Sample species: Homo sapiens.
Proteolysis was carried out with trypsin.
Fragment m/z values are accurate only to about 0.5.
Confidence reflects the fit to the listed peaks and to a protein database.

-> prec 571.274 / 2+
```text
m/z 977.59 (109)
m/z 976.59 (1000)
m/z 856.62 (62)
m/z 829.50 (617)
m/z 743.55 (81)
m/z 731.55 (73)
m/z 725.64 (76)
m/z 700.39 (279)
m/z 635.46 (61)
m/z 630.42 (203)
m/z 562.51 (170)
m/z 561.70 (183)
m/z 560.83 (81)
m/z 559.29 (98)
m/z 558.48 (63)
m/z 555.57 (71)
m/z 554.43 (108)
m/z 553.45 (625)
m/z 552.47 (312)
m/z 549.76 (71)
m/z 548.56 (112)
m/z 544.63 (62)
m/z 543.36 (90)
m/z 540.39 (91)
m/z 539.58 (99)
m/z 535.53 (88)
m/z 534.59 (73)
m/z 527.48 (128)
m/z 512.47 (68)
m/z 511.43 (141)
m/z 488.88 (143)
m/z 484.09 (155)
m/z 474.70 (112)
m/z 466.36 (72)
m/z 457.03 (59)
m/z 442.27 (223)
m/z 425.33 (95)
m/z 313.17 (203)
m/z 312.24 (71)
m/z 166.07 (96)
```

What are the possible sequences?
KVDVEEEFF - probable

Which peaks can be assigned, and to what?
976.59  b8+
553.45  b5-H2O+
829.50  b7+
700.39  y5+ or b6+
442.27  y3+ or b4+
313.17  y2+
488.88  b8++
977.59  b8+ M+1
166.07  y1+
425.33  b4-NH3+
543.36  a5+

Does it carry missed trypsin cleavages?
The number of missed sites is 1: after K1.

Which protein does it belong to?
Proliferation marker protein Ki-67 (MKI67, P46013), residues 1517 to 1525.

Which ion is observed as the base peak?
Ion b8+ is the peak at m/z 976.59: the first 8 residues (KVDVEEEF), charge 1+.

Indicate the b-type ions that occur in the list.
b7 and b8.